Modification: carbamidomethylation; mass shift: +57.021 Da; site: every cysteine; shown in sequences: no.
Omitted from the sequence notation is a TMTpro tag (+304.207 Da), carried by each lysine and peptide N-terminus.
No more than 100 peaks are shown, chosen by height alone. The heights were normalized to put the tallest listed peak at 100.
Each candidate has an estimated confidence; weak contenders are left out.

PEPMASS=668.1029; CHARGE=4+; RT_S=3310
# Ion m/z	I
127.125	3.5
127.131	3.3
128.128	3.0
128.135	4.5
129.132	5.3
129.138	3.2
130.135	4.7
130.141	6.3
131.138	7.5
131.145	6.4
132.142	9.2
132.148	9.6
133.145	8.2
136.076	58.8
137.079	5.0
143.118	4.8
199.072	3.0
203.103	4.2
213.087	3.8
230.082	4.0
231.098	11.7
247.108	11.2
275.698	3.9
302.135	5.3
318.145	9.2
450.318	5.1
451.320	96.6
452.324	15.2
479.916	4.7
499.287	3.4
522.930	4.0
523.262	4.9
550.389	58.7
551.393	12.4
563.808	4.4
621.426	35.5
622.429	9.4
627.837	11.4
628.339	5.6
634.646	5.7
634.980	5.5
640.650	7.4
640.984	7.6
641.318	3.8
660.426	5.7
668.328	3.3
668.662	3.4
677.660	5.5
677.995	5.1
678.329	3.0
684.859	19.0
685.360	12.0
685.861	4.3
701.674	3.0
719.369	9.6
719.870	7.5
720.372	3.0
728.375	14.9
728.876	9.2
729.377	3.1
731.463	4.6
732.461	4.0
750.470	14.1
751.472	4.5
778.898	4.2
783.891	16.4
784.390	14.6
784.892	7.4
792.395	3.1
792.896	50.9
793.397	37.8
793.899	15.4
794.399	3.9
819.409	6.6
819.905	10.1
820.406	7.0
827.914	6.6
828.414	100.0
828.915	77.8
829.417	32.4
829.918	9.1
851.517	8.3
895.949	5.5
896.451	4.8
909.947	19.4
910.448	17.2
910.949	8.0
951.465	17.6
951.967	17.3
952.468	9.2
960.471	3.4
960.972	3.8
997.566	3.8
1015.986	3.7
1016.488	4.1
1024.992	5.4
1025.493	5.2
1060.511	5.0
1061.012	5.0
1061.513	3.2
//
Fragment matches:
m/z 451.320: y1 +K
m/z 550.389: y2 +V
m/z 275.698: y2++
m/z 621.426: y3 +A
m/z 750.470: y4 +E
m/z 851.517: y5 +T
m/z 660.426: b3 +LLE
m/z 731.463: b4 +A
m/z 997.566: b6 +HE
m/z 499.287: b6++
m/z 563.808: b7++ +E
m/z 627.837: b8++ +Q
m/z 684.859: b9++ +N
m/z 728.375: b10++ +S
m/z 792.896: b11++ +E
m/z 828.414: b12++ +A
m/z 909.947: b13++ +Y
m/z 960.471: b14++ +T
m/z 1024.992: b15++ +E
m/z 1060.511: b16++ +A
m/z 732.461: y4-H2O
m/z 827.914: y12-H2O++
m/z 719.369: b10-H2O++
m/z 783.891: b11-H2O++
m/z 819.409: b12-H2O++
m/z 819.905: b12-NH3++
m/z 951.465: b14-H2O++
m/z 1015.986: b15-H2O++
m/z 203.103: internal TE-CO
m/z 213.087: internal TE-H2O
m/z 231.098: internal TE
m/z 302.135: internal TEA
m/z 136.076: imm. Y
m/z 127.125: reporter ion
m/z 127.131: reporter ion
m/z 128.128: reporter ion
m/z 128.135: reporter ion
m/z 129.132: reporter ion
m/z 129.138: reporter ion
m/z 130.135: reporter ion
m/z 130.141: reporter ion
m/z 131.138: reporter ion
m/z 131.145: reporter ion
m/z 132.142: reporter ion
m/z 132.148: reporter ion
m/z 133.145: reporter ion
m/z 137.079: imm. Y M+1
m/z 452.324: y1 M+1
m/z 551.393: y2 M+1
m/z 622.429: y3 M+1
m/z 628.339: b8++ M+1
m/z 685.360: b9++ M+1
m/z 685.861: b9++ M+2
m/z 719.870: b10-H2O++ M+1
m/z 720.372: b10-H2O++ M+2
m/z 728.876: b10++ M+1
m/z 729.377: b10++ M+2
m/z 751.472: y4 M+1
m/z 784.390: b11-H2O++ M+1
m/z 784.892: b11-H2O++ M+2
m/z 793.397: b11++ M+1
m/z 793.899: b11++ M+2
m/z 794.399: b11++ M+3
m/z 820.406: b12-NH3++ M+1
m/z 828.915: b12++ M+1
m/z 829.417: b12++ M+2
m/z 829.918: b12++ M+3
m/z 910.448: b13++ M+1
m/z 910.949: b13++ M+2
m/z 951.967: b14-H2O++ M+1
m/z 952.468: b14-H2O++ M+2
m/z 960.972: b14++ M+1
m/z 1016.488: b15-H2O++ M+1
m/z 1025.493: b15++ M+1
m/z 1061.012: b16++ M+1
m/z 1061.513: b16++ M+2
Rank 1: LLEAHEEQNSEAYTEAVK
Confidence: very high, 99%
Modifications: only the fixed ones; Mass error: -0.6 ppm; Matched intensity: 90%; Cleavages seen: 14 of 17; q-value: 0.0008; Taxon: Mus musculus; Order taken from the database: L1-E3, H5-E6

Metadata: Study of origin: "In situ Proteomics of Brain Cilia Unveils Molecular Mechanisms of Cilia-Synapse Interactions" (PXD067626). The sample under study is from Mus musculus. Experimental condition: extract: streptavidin-enriched biotinylated proteins. Enzymatic digestion was performed using trypsin. The fragmentation method was HCD.